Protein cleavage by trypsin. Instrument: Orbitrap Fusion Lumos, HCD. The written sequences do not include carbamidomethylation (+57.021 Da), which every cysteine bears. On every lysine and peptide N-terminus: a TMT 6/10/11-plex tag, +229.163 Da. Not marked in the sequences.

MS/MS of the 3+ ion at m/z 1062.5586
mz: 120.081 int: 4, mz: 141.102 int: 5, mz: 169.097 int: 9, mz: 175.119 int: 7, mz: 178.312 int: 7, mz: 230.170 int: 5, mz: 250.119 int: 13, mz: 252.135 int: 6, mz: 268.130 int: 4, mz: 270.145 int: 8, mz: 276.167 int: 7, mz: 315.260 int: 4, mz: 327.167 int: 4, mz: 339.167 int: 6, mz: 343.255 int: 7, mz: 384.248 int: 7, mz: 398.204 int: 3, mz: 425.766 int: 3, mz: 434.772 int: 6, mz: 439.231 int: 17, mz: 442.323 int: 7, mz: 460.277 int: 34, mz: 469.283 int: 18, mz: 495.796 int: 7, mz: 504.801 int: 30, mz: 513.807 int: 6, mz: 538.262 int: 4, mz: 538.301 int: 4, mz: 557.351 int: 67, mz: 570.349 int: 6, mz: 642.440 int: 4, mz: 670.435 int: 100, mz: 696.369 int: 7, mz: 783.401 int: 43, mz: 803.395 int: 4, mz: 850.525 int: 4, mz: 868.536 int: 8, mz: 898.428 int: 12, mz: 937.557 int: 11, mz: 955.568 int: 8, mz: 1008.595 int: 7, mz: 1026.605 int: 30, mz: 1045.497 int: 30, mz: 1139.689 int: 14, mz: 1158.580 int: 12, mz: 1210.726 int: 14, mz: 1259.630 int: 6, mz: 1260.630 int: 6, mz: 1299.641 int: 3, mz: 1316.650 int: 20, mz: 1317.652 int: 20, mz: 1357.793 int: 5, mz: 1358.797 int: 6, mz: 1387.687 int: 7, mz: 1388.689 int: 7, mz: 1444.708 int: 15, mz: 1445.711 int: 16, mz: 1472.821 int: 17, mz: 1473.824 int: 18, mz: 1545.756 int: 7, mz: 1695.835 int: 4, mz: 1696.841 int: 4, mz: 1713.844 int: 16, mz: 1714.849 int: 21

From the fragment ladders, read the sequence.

Precursor record: m/z 1062.5586 | charge 3+ | neutral mass 3184.654 Da.

y-ion ladder, read starting at the C-terminus, from H2O plus a proton (19.018):
y1 175.119: +156.101 = R
y2 276.167: +101.048 = T
y3 439.231: +163.064 = Y
y4 538.301: +99.070 = V
y6 696.369: +158.068 = possibly A + S, or G + T (order not shown)
y7 783.401: +87.032 = S
y8 898.428: +115.027 = D
y9 1045.497: +147.069 = F
y10 1158.580: +113.083 = L/I
y11 1259.630: +101.050 = T
y12 1316.650: +57.020 = G
y13 1387.687: +71.037 = A
y14 1444.708: +57.021 = G
y15 1545.756: +101.048 = T
y17 1713.844: +168.088 = possibly A + P (order not shown)
The gap from the last y ion to the whole peptide (MH+) is 1471.82, which corresponds to a gap, left open

b series read N-terminus first; origin at a proton (1.007):
b1 343.255: +342.248 = L/I with the terminal +229.16
b2 442.323: +99.068 = V
b3 557.351: +115.028 = D
b4 670.435: +113.084 = L/I
b6 868.536: +198.101 = possibly P + T (order not shown)
b7 955.568: +87.032 = S
b8 1026.605: +71.037 = A
b9 1139.689: +113.084 = L/I
b10 1210.726: +71.037 = A
b11 1357.793: +147.067 = F
b12 1472.821: +115.028 = D

The steps fix LVDL<gap 198.101>SALAFD<gap 168.088>TGAGTLFDS<gap 158.068>VYTR, where a mass stands for residues that they leave open. L is written for L/I.

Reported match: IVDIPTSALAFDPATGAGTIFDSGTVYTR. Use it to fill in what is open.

PT accounts for the 198.101 gap (calc. 198.100).
PA accounts for the 168.088 gap (calc. 168.090).
GT accounts for the 158.068 gap (calc. 158.069).
Peptide mass: 3184.650 Da (calculated).

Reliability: very strong
Peak identities:
| m/z | ion |
|---|---|
| 175.12 | y1 |
| 276.17 | y2 |
| 439.23 | y3 |
| 538.30 | y4 |
| 696.37 | y6 |
| 783.40 | y7 |
| 898.43 | y8 |
| 1045.50 | y9 |
| 1158.58 | y10 |
| 1259.63 | y11 |
| 1316.65 | y12 |
| 1387.69 | y13 |
| 1444.71 | y14 |
| 1545.76 | y15 |
| 1713.84 | y17 |
| 343.26 | b1 |
| 442.32 | b2 |
| 557.35 | b3 |
| 670.44 | b4 |
| 868.54 | b6 |
| 955.57 | b7 |
| 1026.61 | b8 |
| 1139.69 | b9 |
| 1210.73 | b10 |
| 1357.79 | b11 |
| 1472.82 | b12 |
| 1695.84 | y17-H2O |
| 850.53 | b6-H2O |
| 937.56 | b7-H2O |
| 1008.60 | b8-H2O |
| 315.26 | a1 |
| 642.44 | a4 |
| 141.10 | int PA-CO |
| 169.10 | int PA |
| 252.14 | int PAT-H2O |
| 270.15 | int PAT |
| 327.17 | int PATG |
| 398.20 | int PATGA |
| 120.08 | F immonium |
| 230.17 | tag ion |
| 1260.63 | y11 M+1 |
| 1317.65 | y12 M+1 |
| 1358.80 | b11 M+1 |
| 1388.69 | y13 M+1 |
| 1445.71 | y14 M+1 |
| 1473.82 | b12 M+1 |
| 1696.84 | y17-H2O M+1 |
| 1714.85 | y17 M+1 |